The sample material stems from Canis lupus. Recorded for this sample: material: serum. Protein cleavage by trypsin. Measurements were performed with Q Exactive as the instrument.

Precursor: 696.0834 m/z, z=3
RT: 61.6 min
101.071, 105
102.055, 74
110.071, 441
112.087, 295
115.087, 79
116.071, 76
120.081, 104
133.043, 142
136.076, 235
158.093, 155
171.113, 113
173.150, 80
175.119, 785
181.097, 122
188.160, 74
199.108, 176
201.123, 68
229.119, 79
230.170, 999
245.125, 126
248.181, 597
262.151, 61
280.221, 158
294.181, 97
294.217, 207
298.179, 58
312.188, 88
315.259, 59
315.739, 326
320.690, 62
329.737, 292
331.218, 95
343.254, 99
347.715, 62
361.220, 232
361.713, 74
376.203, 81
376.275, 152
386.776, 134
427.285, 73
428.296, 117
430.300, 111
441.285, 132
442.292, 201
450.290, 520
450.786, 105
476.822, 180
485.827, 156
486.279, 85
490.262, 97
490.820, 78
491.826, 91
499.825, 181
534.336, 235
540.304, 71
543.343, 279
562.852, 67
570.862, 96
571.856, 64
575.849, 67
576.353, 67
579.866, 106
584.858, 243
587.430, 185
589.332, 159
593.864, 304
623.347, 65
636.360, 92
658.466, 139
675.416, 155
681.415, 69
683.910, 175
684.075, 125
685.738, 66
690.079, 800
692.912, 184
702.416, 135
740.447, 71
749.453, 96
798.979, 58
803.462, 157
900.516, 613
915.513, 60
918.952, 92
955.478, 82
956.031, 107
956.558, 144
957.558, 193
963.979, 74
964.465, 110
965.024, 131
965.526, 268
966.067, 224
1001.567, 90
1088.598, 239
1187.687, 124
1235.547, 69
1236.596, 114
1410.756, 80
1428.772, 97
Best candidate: (tmt)-K(tmt)AP(ox)QVSTPTLVEVSR, 0.70; else something else, 0.30
Observed mass: 2085.228 Da
Explained peaks: 230.170 (cleaved tag); 690.079 (precursor-H2O+++); 175.119 (y1); 900.516 (y8); 450.290 (b4++); 593.864 (b7++); 112.087 (imm(R-NH3)); 329.737 (b2++); 543.343 (b6++); 584.858 (b7-H2O++); 1088.598 (y10); 534.336 (b6-H2O++); 361.220 (y3); 294.217 (b1++); 587.430 (b1); 692.912 (b9++); 499.825 (b5++); 199.108 (int(TP)); 683.910 (b9-H2O++); 589.332 (y5); 803.462 (y7); 158.093 (y1-NH3); 956.558 (b14++); 658.466 (b2); 702.416 (y6); 441.285 (b4-H2O++); 245.125 (y2-NH3); 181.097 (int(TP-H2O)); 171.113 (int(TP-CO)); 101.071 (imm(Q)); 490.262 (y4); 1428.772 (y13); 749.453 (b10++); 1001.567 (y9); 1410.756 (y13-H2O); 229.119 (int(VE)); 490.820 (b5-H2O++); 102.055 (imm(E)); 740.447 (b10-H2O++); 540.304 (int(PTLVE)); 201.123 (int(VE-CO)); 262.151 (y2)